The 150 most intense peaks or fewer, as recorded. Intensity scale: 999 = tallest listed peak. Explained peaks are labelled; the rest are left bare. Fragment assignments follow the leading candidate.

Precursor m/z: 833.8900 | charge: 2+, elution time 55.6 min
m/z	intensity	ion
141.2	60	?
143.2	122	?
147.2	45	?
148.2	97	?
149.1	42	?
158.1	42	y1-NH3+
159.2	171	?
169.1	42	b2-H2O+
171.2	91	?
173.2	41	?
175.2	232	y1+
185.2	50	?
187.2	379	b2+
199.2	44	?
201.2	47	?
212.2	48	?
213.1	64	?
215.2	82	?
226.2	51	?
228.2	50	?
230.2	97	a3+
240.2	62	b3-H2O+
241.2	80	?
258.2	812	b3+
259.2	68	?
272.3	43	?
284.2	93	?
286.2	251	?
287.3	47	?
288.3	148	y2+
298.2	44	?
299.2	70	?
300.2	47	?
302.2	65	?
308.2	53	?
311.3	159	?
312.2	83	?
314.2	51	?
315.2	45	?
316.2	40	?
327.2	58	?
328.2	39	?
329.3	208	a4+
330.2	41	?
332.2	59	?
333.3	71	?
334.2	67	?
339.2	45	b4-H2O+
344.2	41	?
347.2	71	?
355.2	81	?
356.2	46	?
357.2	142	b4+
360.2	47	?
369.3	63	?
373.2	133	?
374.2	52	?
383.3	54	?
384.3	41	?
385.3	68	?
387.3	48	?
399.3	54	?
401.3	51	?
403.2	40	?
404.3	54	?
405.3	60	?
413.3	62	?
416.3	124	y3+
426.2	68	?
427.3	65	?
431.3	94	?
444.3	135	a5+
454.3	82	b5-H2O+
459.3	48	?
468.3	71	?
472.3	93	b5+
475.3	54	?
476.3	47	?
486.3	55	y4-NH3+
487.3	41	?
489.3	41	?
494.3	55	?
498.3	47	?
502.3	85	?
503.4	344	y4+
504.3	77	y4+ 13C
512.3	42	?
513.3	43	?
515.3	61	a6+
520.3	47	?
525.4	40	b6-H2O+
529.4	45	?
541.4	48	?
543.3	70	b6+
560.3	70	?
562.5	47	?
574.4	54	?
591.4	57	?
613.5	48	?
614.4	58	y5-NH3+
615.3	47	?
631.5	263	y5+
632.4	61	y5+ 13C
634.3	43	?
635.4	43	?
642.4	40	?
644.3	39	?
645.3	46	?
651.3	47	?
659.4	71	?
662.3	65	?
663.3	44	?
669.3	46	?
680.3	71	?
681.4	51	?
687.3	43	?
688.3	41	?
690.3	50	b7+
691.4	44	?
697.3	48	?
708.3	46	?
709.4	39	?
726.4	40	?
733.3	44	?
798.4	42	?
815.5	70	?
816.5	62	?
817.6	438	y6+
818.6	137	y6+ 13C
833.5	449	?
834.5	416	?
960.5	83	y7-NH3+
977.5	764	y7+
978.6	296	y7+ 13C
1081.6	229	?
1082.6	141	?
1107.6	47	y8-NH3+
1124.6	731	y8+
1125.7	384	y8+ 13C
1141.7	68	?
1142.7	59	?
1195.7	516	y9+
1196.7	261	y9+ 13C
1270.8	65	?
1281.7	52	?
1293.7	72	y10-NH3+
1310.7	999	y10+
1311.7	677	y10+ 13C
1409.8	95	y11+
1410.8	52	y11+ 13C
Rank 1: ADAVDAFC(+57.02)WQSQLR
Confidence: confident
Modified residues: carbamidomethylation on C8 | Mass error: +5.1 ppm | Matched intensity: 55% | Backbone bonds with an ion: 12 of 13 | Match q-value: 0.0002 | Species: Trypanosoma brucei | Measured neutral mass: 1665.765 Da

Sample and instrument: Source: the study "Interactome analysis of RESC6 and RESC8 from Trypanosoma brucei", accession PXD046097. Material from Trypanosoma brucei was analysed. Experimental condition: strain: procyclic form 29-13; material: mitochondrial extract; extract: streptavidin pulldown of biotinylated proteins; genotype: RESC8-TurboID, RESC14 RNAi. Proteolytic enzyme: trypsin. Instrument: Orbitrap Fusion Lumos, HCD. Low-resolution MS/MS; allow 0.5 m/z on fragment masses.